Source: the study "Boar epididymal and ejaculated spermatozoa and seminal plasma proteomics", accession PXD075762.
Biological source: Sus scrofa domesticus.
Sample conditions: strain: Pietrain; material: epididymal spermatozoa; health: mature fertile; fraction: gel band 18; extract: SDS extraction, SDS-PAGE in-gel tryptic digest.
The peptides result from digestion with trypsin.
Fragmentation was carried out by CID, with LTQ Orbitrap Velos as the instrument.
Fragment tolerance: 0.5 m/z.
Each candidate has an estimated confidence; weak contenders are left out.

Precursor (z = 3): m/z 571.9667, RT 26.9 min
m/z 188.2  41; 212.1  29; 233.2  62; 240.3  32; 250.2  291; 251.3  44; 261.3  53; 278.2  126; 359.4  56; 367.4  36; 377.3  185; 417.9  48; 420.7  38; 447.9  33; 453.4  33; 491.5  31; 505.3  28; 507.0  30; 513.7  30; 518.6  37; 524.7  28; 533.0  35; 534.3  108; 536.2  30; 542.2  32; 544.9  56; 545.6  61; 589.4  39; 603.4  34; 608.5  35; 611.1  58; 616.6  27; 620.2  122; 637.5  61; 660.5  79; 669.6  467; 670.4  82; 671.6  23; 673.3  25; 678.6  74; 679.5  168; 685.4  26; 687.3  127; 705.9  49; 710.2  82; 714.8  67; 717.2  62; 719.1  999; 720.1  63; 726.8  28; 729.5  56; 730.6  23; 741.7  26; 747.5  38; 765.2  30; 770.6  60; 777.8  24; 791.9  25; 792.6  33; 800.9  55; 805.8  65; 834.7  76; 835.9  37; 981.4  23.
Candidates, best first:
  NYVVEKM(ox)PEKLGYK (confidence 99%)
Modifications: oxidation on M7 | Formula: C78H124N18O23S | Calculated monoisotopic mass: 1712.8807 Da | Error: -1.4 ppm | Explained intensity: 52% | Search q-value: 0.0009 | Source protein: Amine oxidase (IL4I1, A0A8D0TQD1) | Location: 165-178
Fragment ions: 250.2: a2; 278.2: b2; 377.3: b3; 417.9: y7++; 491.5: y8++; 534.3: y13+++; 608.5: y5; 620.2: y10++; 669.6: y11++; 710.2: y12-H2O++; 719.1: y12++; 834.7: y7; 835.9: y7 13C